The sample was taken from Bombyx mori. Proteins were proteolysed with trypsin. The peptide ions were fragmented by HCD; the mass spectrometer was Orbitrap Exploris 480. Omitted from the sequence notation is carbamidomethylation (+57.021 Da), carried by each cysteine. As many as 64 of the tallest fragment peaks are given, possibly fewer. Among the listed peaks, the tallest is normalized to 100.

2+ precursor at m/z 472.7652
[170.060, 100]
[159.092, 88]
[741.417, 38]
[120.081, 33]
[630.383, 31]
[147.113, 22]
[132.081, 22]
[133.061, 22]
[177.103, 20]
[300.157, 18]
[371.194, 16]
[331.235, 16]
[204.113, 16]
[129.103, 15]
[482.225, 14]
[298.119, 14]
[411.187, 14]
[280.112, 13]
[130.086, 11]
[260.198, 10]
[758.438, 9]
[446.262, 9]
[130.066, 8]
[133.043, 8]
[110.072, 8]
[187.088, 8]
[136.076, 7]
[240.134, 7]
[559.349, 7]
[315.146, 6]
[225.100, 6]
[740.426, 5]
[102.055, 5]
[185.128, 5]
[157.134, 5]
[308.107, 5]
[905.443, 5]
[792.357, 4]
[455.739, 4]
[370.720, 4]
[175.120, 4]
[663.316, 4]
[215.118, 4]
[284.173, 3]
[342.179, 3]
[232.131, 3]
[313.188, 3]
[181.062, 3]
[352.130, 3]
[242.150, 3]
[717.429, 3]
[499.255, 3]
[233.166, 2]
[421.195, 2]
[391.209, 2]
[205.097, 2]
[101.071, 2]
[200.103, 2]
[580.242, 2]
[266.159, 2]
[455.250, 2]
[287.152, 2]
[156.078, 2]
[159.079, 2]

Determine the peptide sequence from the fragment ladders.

Neutral precursor mass: 943.516 Da, from m/z 472.7652 at charge 2+.

y series, read from the C-terminus, starting from water plus a proton (19.018):
y1 147.113: +128.095 = K
y2 260.198: +113.085 = L/I
y3 331.235: +71.037 = A
y4 446.262: +115.027 = D
y5 559.349: +113.087 = L/I
y6 630.383: +71.034 = A
y7 758.438: +128.055 = Q
The gap from the last y ion to the whole peptide (MH+) is 186.09, which corresponds to W

The matching sequence is WQALDALK, which has a calculated mass of 943.513 Da. The ladders do not distinguish L from I.

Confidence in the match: 99%
Annotated peaks: imm Q (101.071) | y1-H2O (129.103) | y1-NH3 (130.086) | y1 (147.113) | imm W (159.092) | y2 (260.198) | a2 (287.152) | b2-NH3 (298.119) | int(ALD) (300.157) | int(QAL) (313.188) | b2 (315.146) | y3 (331.235) | y7-H2O++ (370.720) | int(ALDA) (371.194) | y4 (446.262) | y5 (559.349) | y6 (630.383) | y7-H2O (740.426) | y7-NH3 (741.417) | y7 (758.438)